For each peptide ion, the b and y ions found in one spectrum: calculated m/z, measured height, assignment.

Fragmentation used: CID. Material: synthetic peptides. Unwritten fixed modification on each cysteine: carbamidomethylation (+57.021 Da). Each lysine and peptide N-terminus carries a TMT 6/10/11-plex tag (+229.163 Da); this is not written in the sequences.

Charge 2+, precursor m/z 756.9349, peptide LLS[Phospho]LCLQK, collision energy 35
"343.254","45" b1
"376.276","52" y1
"456.338","54" b2
"504.334","28" y2
"529.269","3" y6(2+)
"585.811","2" y7(2+)
"617.418","33" y3
"623.337","9" b3
"736.421","5" b4
"777.449","62" y4
"890.533","100" y5
"896.451","11" b5
"1009.535","16" b6
"1057.531","34" y6
"1137.594","31" b7
"1170.615","10" y7

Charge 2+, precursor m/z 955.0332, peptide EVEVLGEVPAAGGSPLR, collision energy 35
"359.213","23" b1
"385.256","3" y3
"458.281","19" b2
"472.288","1" y4
"529.309","2" y5
"586.331","10" y6
"587.324","87" b3
"657.368","6" y7
"686.392","67" b4
"728.405","3" y8
"799.476","55" b5
"825.458","96" y9
"856.498","24" b6
"924.526","52" y10
"985.540","65" b7
"1053.569","16" y11
"1084.609","58" b8
"1110.590","100" y12
"1181.661","1" b9
"1223.674","70" y13
"1252.699","4" b10
"1322.743","34" y14
"1323.736","21" b11
"1380.757","1" b12
"1437.779","1" b13
"1451.785","23" y15
"1524.811","3" b14
"1550.854","18" y16
"1734.948","3" b16

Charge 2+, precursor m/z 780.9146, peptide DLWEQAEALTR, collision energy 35
"276.167","4" y2
"345.197","95" b1
"389.251","4" y3
"458.281","68" b2
"459.238","10" y8(2+)
"460.288","93" y4
"552.278","2" y9(2+)
"589.330","15" y5
"644.361","68" b3
"660.367","27" y6
"773.403","51" b4
"788.426","36" y7
"901.462","61" b5
"917.469","69" y8
"972.499","50" b6
"1101.541","100" b7
"1103.548","99" y9
"1172.578","52" b8
"1216.632","81" y10
"1285.663","28" b9
"1386.710","18" b10

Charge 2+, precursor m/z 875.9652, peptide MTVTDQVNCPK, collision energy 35
"361.211","11" b1
"376.276","9" y1
"462.258","16" b2
"473.328","46" y2
"561.327","17" b3
"633.359","16" y3
"662.374","11" b4
"747.402","35" y4
"777.401","100" b5
"846.471","16" y5
"905.460","19" b6
"974.529","62" y6
"1004.528","25" b7
"1089.556","13" y7
"1118.571","18" b8
"1190.604","29" y8
"1278.602","24" b9
"1289.672","11" y9
"1390.720","16" y10

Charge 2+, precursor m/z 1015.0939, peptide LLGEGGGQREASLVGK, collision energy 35
"343.254","15" b1
"376.276","17" y1
"433.297","54" y2
"456.338","21" b2
"513.360","11" b3
"532.366","25" y3
"544.835","1" y8(2+)
"637.375","3" y10(2+)
"642.402","38" b4
"645.450","12" y4
"649.357","2" b11(2+)
"665.886","3" y11(2+)
"692.873","8" b12(2+)
"694.396","100" y12(2+)
"699.424","11" b5
"732.482","24" y5
"749.415","18" b13(2+)
"756.445","7" b6
"758.918","5" y13(2+)
"787.428","16" y14(2+)
"798.949","25" b14(2+)
"803.519","32" y6
"813.467","9" b7
"827.460","9" b15(2+)
"843.970","20" y15(2+)
"932.561","25" y7
"941.525","14" b8
"1088.662","8" y8
"1097.626","15" b9
"1216.721","2" y9
"1226.669","32" b10
"1273.743","6" y10
"1297.706","17" b11
"1330.764","5" y11
"1384.738","10" b12
"1387.786","64" y12
"1497.822","30" b13
"1516.828","7" y13
"1573.850","33" y14
"1596.891","54" b14
"1653.912","23" b15
"1686.934","33" y15

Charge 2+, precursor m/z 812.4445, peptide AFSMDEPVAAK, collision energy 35
"301.207","7" b1
"376.276","19" y1
"447.313","11" y2
"448.276","11" b2
"518.350","20" y3
"535.308","8" b3
"588.810","1" y9(2+)
"617.418","3" y4
"666.348","11" b4
"714.471","50" y5
"781.375","100" b5
"843.514","36" y6
"910.418","37" b6
"958.541","11" y7
"1007.471","2" b7
"1089.581","5" y8
"1106.539","11" b8
"1176.613","10" y9
"1177.576","14" b9
"1248.613","16" b10
"1323.682","10" y10

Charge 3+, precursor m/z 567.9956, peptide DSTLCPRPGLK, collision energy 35
"322.221","14" y4(2+)
"345.197","17" b1
"376.276","22" y1
"432.229","5" b2
"448.798","24" y6(2+)
"489.360","11" y2
"528.813","8" y7(2+)
"530.276","83" b7(2+)
"533.277","11" b3
"546.381","21" y3
"585.355","8" y8(2+)
"607.313","5" b9(2+)
"635.879","11" y9(2+)
"643.434","100" y4
"646.361","29" b4
"663.856","19" b10(2+)
"679.395","78" y10(2+)
"806.392","36" b5
"896.588","2" y6
"903.444","2" b6

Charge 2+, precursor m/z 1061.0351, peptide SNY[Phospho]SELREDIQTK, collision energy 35
"376.276","16" y1
"477.323","16" y2
"481.771","1" y6(2+)
"605.382","13" y3
"644.792","1" b8(2+)
"674.275","2" b3
"702.306","3" b9(2+)
"718.466","20" y4
"761.307","1" b4
"822.877","2" b11(2+)
"833.493","7" y5
"845.916","4" y11(2+)
"873.401","3" b12(2+)
"890.349","13" b5
"962.536","18" y6
"1003.434","100" b6
"1118.637","6" y7
"1159.535","4" b7
"1231.721","9" y8
"1288.577","3" b8
"1360.763","2" y9
"1403.604","23" b9
"1447.795","2" y10
"1516.688","4" b10
"1644.747","6" b11
"1745.794","2" b12

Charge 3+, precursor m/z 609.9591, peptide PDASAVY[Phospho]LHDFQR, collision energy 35
"175.119","5" y1
"303.178","6" y2
"327.223","7" b1
"351.670","46" y5(2+)
"408.212","20" y6(2+)
"442.250","40" b2
"450.246","74" y3
"513.287","16" b3
"529.726","51" y7(2+)
"565.273","99" y4
"579.261","53" y8(2+)
"600.319","59" b4
"614.779","3" y9(2+)
"632.302","30" b9(2+)
"658.295","14" y10(2+)
"671.356","89" b5
"689.816","88" b10(2+)
"693.814","43" y11(2+)
"702.332","100" y5
"751.327","4" y12(2+)
"763.350","15" b11(2+)
"770.425","92" b6
"815.416","42" y6
"827.379","53" b12(2+)
"1013.454","35" b7
"1058.446","30" y7
"1126.538","30" b8
"1157.514","4" y8

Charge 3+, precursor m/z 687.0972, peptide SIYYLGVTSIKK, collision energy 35
"317.202","31" b1
"367.270","8" y2(2+)
"376.276","92" y1
"423.812","15" y3(2+)
"430.286","31" b2
"467.328","46" y4(2+)
"517.852","62" y5(2+)
"567.387","15" y6(2+)
"593.350","46" b3
"595.897","85" y7(2+)
"652.439","62" y8(2+)
"733.534","77" y2
"756.413","54" b4
"815.503","100" y10(2+)
"842.508","62" b11(2+)
"846.618","15" y3
"869.497","46" b5
"872.045","31" y11(2+)
"926.518","46" b6
"933.650","38" y4
"1025.587","23" b7
"1034.697","31" y5
"1126.635","8" b8
"1190.787","15" y7
"1303.871","8" y8

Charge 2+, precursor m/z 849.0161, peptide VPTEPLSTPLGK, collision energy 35
"329.239","42" b1
"376.276","3" y1
"433.297","9" y2
"521.329","5" y8(2+)
"527.339","3" b3
"546.381","1" y3
"585.850","1" y9(2+)
"643.434","47" y4
"656.382","30" b4
"684.900","22" y11(2+)
"744.482","10" y5
"753.434","1" b5
"831.514","13" y6
"866.518","3" b6
"944.598","2" y7
"953.551","4" b7
"1041.651","51" y8
"1054.598","8" b8
"1170.693","3" y9
"1264.735","3" b10
"1271.741","2" y10
"1321.756","2" b11
"1368.794","100" y11

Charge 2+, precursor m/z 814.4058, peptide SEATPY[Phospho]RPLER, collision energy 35
"304.162","22" y2
"317.202","12" b1
"417.246","6" y3
"446.245","58" b2
"457.218","5" y6(2+)
"505.745","7" y7(2+)
"514.298","66" y4
"517.282","46" b3
"556.268","7" y8(2+)
"557.760","13" b7(2+)
"591.787","15" y9(2+)
"606.287","8" b8(2+)
"618.330","100" b4
"656.308","13" y10(2+)
"670.399","22" y5
"715.382","17" b5
"727.350","99" b10(2+)
"913.429","27" y6
"958.412","6" b6
"1010.482","100" y7
"1111.530","29" y8
"1114.513","29" b7
"1182.567","51" y9
"1211.566","3" b8
"1311.609","4" y10
"1324.650","15" b9
"1453.693","77" b10